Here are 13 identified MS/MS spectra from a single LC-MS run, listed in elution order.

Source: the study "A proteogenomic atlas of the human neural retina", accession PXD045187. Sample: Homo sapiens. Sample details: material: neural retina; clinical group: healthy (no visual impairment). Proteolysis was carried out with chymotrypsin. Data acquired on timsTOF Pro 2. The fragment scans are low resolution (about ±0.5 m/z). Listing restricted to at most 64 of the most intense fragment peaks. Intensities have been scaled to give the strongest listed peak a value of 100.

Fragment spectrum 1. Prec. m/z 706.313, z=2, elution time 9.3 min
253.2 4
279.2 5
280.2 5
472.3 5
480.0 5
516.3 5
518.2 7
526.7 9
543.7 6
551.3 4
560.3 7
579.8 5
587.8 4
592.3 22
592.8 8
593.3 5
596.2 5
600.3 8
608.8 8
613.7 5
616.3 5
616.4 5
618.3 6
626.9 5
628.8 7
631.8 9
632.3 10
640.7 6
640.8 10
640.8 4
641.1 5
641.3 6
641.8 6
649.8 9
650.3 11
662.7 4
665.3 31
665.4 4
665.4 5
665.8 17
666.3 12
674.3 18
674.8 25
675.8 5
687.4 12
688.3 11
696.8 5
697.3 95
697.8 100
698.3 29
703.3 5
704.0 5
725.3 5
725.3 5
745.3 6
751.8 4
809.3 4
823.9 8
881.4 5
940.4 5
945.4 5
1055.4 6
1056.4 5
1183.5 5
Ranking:
1. EVKDSKEDSDM(ox)L 99%
Cleavages seen: 7 of 11
Measured neutral mass: 1410.611 Da
Order not shown by the fragments: E1-V2, S5-K6, D8-D10
Annotated peaks: 279.2 [y2], 596.2 [y5], 725.3 [y6], 940.4 [y8], 1055.4 [y9], 1183.5 [y10], 592.3 [y10(2+)], 472.3 [b4], 687.4 [b6], 640.8 [b11(2+)], 697.3 [p-H2O(2+)]

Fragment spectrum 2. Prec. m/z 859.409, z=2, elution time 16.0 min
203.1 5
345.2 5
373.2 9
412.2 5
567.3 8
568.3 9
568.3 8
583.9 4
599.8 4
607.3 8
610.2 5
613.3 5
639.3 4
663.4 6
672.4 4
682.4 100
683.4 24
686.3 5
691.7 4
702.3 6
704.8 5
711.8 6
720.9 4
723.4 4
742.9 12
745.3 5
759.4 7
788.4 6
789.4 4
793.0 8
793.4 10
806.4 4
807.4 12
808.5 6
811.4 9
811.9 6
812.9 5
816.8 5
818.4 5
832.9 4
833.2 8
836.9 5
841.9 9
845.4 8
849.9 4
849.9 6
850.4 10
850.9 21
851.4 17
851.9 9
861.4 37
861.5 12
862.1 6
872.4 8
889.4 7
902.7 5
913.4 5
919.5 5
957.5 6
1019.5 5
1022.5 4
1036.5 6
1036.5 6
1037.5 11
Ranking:
1. TTSTSQSLTEPPDEKP 90%
Cleavages seen: 4 of 15
Measured neutral mass: 1716.803 Da
Order not shown by the fragments: S3-L8, P11-P16
Annotated peaks: 682.4 [y6], 811.4 [y7], 203.1 [b2], 806.4 [b8], 1036.5 [b10], 567.3 [y5-H2O], 568.3 [y5-NH3], 793.4 [y7-H2O], 788.4 [b8-H2O], 889.4 [b9-H2O], 1019.5 [b10-NH3], 373.2 [y3 or b4-H2O], 850.4 [p-H2O(2+)], 683.4 [y6 iso1]

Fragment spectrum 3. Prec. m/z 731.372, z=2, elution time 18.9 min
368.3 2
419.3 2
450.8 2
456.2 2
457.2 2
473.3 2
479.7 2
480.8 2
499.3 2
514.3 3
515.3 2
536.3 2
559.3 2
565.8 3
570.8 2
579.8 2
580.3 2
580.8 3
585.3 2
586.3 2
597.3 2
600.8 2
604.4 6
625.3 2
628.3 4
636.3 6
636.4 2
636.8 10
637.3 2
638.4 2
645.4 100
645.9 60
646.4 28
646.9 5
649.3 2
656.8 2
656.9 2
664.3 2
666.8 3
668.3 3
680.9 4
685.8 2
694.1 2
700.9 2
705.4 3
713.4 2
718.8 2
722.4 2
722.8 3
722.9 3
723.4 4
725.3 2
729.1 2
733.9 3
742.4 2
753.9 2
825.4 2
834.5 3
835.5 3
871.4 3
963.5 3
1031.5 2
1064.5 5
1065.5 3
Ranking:
1. TAPQTEETGKSSLL 99%
Cleavages seen: 7 of 13
Measured neutral mass: 1460.729 Da
Order not shown by the fragments: P3-Q4, G9-L14
Annotated peaks: 604.4 [y6], 705.4 [y7], 834.5 [y8], 963.5 [y9], 1064.5 [y10], 645.4 [y12(2+)], 680.9 [y13(2+)], 628.3 [b6], 586.3 [y6-H2O], 722.4 [p-H2O(2+)], 1065.5 [y10 iso1]

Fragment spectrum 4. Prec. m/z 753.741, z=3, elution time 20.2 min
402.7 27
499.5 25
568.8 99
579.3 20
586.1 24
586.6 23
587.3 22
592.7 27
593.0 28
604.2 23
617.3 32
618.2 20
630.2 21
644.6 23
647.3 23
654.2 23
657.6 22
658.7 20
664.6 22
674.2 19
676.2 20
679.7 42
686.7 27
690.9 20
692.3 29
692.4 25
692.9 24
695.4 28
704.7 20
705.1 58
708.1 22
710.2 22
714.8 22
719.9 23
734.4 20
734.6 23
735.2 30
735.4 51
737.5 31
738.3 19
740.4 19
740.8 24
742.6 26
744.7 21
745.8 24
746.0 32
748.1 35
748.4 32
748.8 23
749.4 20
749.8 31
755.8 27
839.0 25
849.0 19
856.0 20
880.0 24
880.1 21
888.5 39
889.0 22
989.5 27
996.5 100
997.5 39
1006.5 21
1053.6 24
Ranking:
1. GPISEVVVVKDRETQRSRGF 90%
Cleavages seen: 7 of 19
Measured neutral mass: 2258.201 Da
Order not shown by the fragments: P2-I3, S4-E5, V7-D11, R12-E13, T14-R18, G19-F20
Annotated peaks: 568.8 [y9(2+)], 839.0 [y14(2+)], 888.5 [y15(2+)], 996.5 [y17(2+)], 735.2 [y19(3+)], 705.1 [b13(2+)], 679.7 [b18(3+)], 748.1 [p-H2O(3+)]

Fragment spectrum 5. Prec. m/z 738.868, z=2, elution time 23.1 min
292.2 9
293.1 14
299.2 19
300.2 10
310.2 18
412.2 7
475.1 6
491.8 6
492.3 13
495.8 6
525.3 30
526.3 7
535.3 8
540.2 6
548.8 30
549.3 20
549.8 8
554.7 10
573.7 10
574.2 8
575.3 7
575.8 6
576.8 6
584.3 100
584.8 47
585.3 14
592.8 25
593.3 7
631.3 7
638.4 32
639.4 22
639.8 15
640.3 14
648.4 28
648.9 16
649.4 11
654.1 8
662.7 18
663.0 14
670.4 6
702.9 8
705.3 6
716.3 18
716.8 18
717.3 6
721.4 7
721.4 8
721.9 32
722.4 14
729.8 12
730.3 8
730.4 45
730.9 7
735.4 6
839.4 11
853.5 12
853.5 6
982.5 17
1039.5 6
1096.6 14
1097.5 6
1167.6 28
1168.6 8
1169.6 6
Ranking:
1. KGLPELTNENAQY 99%
Cleavages seen: 8 of 12
Measured neutral mass: 1475.721 Da
Order not shown by the fragments: K1-L3, P4-E5, T7-N8
Annotated peaks: 310.2 [y2], 839.4 [y7], 299.2 [b3], 525.3 [b5], 638.4 [b6], 853.5 [b8], 982.5 [b9], 491.8 [b9(2+)], 1096.6 [b10], 548.8 [b10(2+)], 1167.6 [b11], 584.3 [b11(2+)], 648.4 [b12(2+)], 292.2 [y2-H2O], 293.1 [y2-NH3], 721.4 [b7-H2O], 722.4 [b7-NH3], 729.8 [p-H2O(2+)], 526.3 [b5 iso1], 1097.5 [b10 iso1], 1168.6 [b11 iso1]

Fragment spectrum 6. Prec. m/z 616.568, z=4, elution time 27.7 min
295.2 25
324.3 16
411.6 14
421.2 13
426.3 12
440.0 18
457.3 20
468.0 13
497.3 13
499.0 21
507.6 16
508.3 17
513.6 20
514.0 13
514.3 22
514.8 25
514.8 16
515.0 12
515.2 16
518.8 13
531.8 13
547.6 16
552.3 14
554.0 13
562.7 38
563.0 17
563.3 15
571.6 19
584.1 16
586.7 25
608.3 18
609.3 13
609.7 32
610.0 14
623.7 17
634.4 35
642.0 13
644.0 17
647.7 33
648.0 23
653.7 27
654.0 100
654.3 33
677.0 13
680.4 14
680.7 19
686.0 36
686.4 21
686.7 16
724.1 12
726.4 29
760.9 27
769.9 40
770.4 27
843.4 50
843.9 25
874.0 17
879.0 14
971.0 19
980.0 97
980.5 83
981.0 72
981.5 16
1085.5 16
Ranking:
1. HAETIKNVRTATESFASDPILY 90%
Cleavages seen: 9 of 21
Measured neutral mass: 2462.243 Da
Order not shown by the fragments: H1-I5, N7-E13, S17-D18, L21-Y22
Annotated peaks: 295.2 [y2], 552.3 [b5], 680.4 [b6], 726.4 [b13(2+)], 769.9 [b14(2+)], 843.4 [b15(2+)], 562.7 [b15(3+)], 879.0 [b16(2+)], 980.0 [b18(2+)], 654.0 [b18(3+)], 686.0 [b19(3+)], 421.2 [b4-H2O]

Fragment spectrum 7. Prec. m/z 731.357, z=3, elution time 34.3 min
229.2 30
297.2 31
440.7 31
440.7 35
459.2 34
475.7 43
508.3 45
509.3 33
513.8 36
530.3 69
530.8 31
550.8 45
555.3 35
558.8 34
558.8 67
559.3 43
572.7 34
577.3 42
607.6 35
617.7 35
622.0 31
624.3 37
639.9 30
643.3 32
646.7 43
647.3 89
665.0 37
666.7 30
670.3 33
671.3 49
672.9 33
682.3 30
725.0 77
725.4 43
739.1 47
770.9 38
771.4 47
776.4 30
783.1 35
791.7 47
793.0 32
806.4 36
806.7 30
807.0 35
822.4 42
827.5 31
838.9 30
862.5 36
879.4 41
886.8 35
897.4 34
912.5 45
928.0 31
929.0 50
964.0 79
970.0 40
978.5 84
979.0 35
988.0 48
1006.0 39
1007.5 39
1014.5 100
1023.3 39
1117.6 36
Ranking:
1. DGKAVAEQLFGPQAQAENTAF 99%
Cleavages seen: 9 of 20
Measured neutral mass: 2191.049 Da
Order not shown by the fragments: D1-L9, Q13-Q15, E17-N18
Annotated peaks: 912.5 [b9], 530.3 [b10(2+)], 558.8 [b11(2+)], 607.6 [b12(2+)], 770.9 [b15(2+)], 806.4 [b16(2+)], 928.0 [b18(2+)], 978.5 [b19(2+)], 1014.5 [b20(2+)], 671.3 [b7 or b13(2+)], 725.4 [p-H2O(3+)]

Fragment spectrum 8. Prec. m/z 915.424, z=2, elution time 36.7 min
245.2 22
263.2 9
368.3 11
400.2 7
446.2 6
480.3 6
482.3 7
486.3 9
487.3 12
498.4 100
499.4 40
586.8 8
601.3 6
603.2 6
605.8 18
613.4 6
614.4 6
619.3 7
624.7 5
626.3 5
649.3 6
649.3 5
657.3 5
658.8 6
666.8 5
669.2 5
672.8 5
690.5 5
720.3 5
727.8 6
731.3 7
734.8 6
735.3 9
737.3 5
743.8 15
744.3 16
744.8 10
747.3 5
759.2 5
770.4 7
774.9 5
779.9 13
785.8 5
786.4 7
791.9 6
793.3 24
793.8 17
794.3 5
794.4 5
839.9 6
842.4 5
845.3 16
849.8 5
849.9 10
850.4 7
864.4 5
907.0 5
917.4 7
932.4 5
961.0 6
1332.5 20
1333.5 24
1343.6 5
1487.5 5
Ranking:
1. EAAQTDDNSGDLDPGVLL 90%
Cleavages seen: 7 of 17
Measured neutral mass: 1828.833 Da
Order not shown by the fragments: E1-Q4, T5-D7, G10-L12, P14-V16
Annotated peaks: 245.2 [y2], 498.4 [y5], 613.4 [y6], 400.2 [b4], 731.3 [b7], 845.3 [b8], 932.4 [b9], 1332.5 [b13], 480.3 [y5-H2O], 499.4 [y5 iso1]

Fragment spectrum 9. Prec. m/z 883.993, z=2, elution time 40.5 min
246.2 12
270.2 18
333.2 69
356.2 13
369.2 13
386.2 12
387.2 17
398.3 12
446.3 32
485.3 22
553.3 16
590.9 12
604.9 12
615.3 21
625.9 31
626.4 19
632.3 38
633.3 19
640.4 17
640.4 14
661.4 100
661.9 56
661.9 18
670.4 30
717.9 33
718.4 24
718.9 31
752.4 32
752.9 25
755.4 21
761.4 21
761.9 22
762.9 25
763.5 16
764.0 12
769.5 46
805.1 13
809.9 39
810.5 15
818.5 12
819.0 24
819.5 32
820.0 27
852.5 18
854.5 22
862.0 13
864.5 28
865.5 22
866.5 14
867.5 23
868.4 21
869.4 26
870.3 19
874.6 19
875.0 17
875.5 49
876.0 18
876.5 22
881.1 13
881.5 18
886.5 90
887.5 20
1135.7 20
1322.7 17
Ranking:
1. ELLEGKVLPGVDALSNI 99%
Cleavages seen: 11 of 16
Measured neutral mass: 1765.971 Da
Order not shown by the fragments: G5-K6, L8-V11, N16-I17
Annotated peaks: 246.2 [y2], 333.2 [y3], 446.3 [y4], 632.3 [y6], 762.9 [y15(2+)], 819.5 [y16(2+)], 356.2 [b3], 485.3 [b4], 670.4 [b6], 769.5 [b7], 1135.7 [b11], 625.9 [b12(2+)], 661.4 [b13(2+)], 717.9 [b14(2+)], 615.3 [y6-NH3], 867.5 [y9-H2O], 752.4 [b7-NH3], 864.5 [b8-H2O], 854.5 [a8], 875.0 [p-H2O(2+)], 633.3 [y6 iso1]

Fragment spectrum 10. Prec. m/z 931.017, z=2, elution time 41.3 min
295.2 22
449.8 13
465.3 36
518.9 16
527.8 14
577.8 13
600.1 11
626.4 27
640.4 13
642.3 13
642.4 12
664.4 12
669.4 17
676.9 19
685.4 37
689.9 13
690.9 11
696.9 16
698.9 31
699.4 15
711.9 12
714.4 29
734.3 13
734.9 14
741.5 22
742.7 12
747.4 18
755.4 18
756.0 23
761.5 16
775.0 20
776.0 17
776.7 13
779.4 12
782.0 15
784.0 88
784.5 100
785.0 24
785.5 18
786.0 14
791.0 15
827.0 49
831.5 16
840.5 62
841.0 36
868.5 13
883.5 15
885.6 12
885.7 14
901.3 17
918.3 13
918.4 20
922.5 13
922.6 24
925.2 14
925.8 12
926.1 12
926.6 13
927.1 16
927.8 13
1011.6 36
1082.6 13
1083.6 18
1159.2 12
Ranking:
1. VKDLGLSAVQASGGLLGIY 90%
Cleavages seen: 8 of 18
Measured neutral mass: 1860.019 Da
Order not shown by the fragments: V1-L6, S7-A8, S12-L15, L16-G17
Annotated peaks: 295.2 [y2], 465.3 [y4], 779.4 [y8], 626.4 [b6], 784.5 [b8], 883.5 [b9], 1011.6 [b10], 1082.6 [b11], 698.9 [b15(2+)], 784.0 [b17(2+)], 840.5 [b18(2+)], 761.5 [y8-H2O], 685.4 [a7]

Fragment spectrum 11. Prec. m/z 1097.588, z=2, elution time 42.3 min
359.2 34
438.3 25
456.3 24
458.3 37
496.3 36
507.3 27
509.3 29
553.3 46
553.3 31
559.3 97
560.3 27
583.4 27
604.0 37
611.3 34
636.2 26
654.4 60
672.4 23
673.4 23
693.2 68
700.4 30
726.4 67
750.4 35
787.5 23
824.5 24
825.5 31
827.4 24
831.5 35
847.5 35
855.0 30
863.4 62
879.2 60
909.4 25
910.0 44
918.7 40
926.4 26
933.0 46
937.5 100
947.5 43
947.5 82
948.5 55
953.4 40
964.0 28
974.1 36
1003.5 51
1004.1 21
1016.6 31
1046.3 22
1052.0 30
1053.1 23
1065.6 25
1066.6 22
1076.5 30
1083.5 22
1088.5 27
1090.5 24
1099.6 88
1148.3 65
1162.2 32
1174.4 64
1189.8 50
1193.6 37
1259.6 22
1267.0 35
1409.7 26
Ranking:
1. GPLLGDTAVIQGDTALITRPW 85%
2. PGLLGDTAVIQGDTALITRPW 15%
Cleavages seen: 11 of 20
Measured neutral mass: 2193.161 Da
Order not shown by the fragments: G1-L3, L4-G5, A8-V9, G12-A15, R19-W21
Annotated peaks (top candidate): 458.3 [y3], 559.3 [y4], 672.4 [y5], 879.2 [y16(2+)], 964.0 [y18(2+)], 438.3 [b5], 553.3 [b6], 654.4 [b7], 824.5 [b9], 937.5 [b10], 1065.6 [b11], 1409.7 [b15], 1088.5 [p-H2O(2+)], 560.3 [y4 iso1]

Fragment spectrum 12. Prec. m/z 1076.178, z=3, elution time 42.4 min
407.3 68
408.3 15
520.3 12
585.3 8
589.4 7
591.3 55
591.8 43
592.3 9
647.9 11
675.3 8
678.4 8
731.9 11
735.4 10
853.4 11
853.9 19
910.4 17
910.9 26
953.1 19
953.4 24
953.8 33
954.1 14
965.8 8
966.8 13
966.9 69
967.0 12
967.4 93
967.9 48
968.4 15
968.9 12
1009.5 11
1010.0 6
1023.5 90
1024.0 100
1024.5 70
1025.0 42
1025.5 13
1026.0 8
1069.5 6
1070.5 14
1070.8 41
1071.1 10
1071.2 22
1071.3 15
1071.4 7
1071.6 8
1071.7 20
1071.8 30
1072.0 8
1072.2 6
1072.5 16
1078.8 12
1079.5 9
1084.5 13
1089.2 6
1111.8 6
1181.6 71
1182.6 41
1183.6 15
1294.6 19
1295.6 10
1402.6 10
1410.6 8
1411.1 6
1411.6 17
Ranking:
1. VHGDDLSGFYQEIDENILPSDFGGTLPKY 90%
Cleavages seen: 8 of 28
Measured neutral mass: 3225.512 Da
Order not shown by the fragments: V1-E15, N16-I17, S20-F22, G24-T25, P27-Y29
Annotated peaks: 407.3 [y3], 520.3 [y4], 678.4 [y6], 735.4 [y7], 1084.5 [y10], 1181.6 [y11], 591.3 [y11(2+)], 1294.6 [y12], 647.9 [y12(2+)], 853.4 [b15(2+)], 967.4 [b17(2+)], 1024.0 [b18(2+)], 1071.8 [b19(2+)], 1410.6 [b26(2+)], 910.4 [b16(2+) or b9-H2O], 1070.5 [p-H2O(3+)], 408.3 [y3 iso1], 1182.6 [y11 iso1]

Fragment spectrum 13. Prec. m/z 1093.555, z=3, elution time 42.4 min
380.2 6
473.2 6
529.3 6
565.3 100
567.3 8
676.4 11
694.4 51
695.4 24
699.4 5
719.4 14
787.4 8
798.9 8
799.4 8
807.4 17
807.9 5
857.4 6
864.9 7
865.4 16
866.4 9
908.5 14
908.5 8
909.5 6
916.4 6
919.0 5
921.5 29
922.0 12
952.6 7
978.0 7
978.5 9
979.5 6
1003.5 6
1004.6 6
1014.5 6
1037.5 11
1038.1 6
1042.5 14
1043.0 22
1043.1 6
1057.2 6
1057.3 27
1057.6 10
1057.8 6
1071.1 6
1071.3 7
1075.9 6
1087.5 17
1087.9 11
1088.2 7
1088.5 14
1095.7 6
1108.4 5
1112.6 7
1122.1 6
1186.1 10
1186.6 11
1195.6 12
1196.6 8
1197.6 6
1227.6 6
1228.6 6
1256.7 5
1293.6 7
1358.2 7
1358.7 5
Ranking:
1. TLTAAAEEEKVLGETANILETGETLEPAGAHL 90%
Cleavages seen: 15 of 31
Measured neutral mass: 3277.643 Da
Order not shown by the fragments: T1-A6, K10-L12, G13-E14, T15-A16, T21-G22, P27-L32
Annotated peaks: 565.3 [y6], 694.4 [y7], 807.4 [y8], 908.5 [y9], 1037.5 [y10], 1195.6 [y12], 719.4 [y14(2+)], 919.0 [y18(2+)], 529.3 [b6], 787.4 [b8], 916.4 [b9], 1256.7 [b12], 807.9 [b16(2+)], 864.9 [b17(2+)], 921.5 [b18(2+)], 978.5 [b19(2+)], 1043.0 [b20(2+)], 1186.6 [b23(2+)], 676.4 [y7-H2O], 798.9 [b16-H2O(2+)], 1112.6 [b22-H2O(2+)], 1227.6 [b24-H2O(2+)], 1087.5 [p-H2O(3+)], 695.4 [y7 iso1], 1196.6 [y12 iso1]